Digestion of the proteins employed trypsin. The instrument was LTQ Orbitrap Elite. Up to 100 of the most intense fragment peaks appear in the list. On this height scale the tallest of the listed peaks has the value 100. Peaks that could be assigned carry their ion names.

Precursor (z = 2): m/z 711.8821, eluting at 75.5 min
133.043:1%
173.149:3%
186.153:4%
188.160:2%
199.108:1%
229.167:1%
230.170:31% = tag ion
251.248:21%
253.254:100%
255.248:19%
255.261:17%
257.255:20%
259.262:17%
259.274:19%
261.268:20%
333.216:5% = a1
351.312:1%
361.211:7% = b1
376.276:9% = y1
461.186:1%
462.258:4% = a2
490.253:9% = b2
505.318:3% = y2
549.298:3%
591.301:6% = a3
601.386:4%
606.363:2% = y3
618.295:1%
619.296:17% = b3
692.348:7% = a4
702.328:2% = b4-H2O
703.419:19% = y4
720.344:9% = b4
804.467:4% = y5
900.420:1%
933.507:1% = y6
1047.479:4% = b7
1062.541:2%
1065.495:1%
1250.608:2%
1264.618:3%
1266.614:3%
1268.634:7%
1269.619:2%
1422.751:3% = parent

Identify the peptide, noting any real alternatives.
(+229.16)-MEETPTEK(+229.16) - 99%

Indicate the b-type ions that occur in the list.
b1, b2, b3, b4 and b7.

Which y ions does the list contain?
y1, y2, y3, y4, y5 and y6.

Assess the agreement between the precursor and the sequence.
Calculation gives m/z 711.8812, hence an error of +1.3 ppm.

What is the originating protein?
26S proteasome regulatory subunit N2 (MGAL_10B062801, A0A8B6GSK5), residues 282 to 289.